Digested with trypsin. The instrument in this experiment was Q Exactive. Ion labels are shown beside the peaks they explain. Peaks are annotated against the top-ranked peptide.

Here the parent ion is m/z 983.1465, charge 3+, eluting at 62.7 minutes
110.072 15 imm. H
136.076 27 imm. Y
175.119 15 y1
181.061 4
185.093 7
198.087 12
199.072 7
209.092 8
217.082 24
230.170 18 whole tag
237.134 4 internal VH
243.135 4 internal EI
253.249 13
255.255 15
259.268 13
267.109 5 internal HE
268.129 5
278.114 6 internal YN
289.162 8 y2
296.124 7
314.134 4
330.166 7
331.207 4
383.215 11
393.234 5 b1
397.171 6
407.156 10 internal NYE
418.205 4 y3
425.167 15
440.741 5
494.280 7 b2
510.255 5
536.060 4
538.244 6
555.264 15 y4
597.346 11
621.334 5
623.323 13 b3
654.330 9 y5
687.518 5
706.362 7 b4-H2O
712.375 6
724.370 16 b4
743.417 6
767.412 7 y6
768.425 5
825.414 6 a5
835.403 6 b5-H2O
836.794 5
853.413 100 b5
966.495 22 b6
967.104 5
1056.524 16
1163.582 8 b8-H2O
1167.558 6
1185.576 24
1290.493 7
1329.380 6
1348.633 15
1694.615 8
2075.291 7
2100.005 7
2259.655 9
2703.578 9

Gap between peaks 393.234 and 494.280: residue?
The interval measures 101.046 and matches threonine (T), residue mass 101.048.

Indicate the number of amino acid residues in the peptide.
22 residues.

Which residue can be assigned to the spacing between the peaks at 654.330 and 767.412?
The observed gap, 113.082, agrees with the residue mass of leucine or isoleucine (L/I), 113.084.

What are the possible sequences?
(tmt)-YTETEIQSVYNYETTELVHENR
Certainty: 99%
Not ruled out: none

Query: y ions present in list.
y1, y2, y3, y4, y5 and y6.

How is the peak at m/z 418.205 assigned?
m/z 418.205 is due to y3, that is, the last 3 residues (ENR), charge 1+.